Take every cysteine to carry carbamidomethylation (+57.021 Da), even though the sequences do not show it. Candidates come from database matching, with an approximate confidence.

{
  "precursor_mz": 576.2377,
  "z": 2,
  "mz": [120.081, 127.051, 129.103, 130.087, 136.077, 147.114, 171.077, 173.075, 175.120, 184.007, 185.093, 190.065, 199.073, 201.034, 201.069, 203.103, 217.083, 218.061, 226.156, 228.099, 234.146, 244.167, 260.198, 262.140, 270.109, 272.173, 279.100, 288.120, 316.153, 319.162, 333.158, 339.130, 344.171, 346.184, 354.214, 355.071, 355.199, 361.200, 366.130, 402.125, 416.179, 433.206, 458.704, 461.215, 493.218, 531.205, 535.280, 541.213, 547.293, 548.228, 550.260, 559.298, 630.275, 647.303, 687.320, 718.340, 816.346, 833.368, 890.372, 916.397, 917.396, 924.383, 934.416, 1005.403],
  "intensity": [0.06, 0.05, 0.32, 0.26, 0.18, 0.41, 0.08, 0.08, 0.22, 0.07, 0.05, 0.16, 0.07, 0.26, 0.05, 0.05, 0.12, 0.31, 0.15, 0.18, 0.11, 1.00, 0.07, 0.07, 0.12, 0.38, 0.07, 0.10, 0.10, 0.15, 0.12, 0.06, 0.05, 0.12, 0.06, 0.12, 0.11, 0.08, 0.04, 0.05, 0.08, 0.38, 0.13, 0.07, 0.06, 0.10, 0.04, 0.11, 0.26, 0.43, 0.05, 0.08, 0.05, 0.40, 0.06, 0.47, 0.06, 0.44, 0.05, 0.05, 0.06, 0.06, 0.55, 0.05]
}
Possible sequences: {"GCTDAVDNGDK": "99%"}
Theoretical neutral mass: 1150.4561 Da; Intensity explained: 52%; Cleavages seen: 9 of 10; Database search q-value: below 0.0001; Precursor neutral mass: 1150.461 Da; Residues whose order the peaks leave open: G1-C2
Fragment matches:
- 934.416: y9
- 718.340: y7
- 833.368: y8
- 548.228: y5
- 147.114: y1
- 647.303: y6
- 433.206: y4
- 129.103: y1-H2O
- 218.061: b2
- 130.087: y1-NH3
- 190.065: a2
- 319.162: y3
- 458.704: y9-H2O 2+
- 217.083: internal TD
- 270.109: internal TDA-H2O
- 288.120: internal TDA
- 531.205: y5-NH3
- 416.179: y4-NH3
- 199.073: internal TD-H2O
- 262.140: y2
- 917.396: y9-NH3
- 816.346: y8-NH3
- 916.397: y9-H2O
- 402.125: internal DNGD
- 630.275: y6-NH3

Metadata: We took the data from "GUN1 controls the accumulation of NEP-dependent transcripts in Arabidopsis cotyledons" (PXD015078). Material from Arabidopsis thaliana was analysed. Sample conditions: strain: Col-0; genotype: wild type; material: seedlings (cotyledons); treatment: lincomycin; time: 6 days after sowing; extract: soluble protein fraction. The proteins were cleaved with trypsin. Spectra from Q Exactive.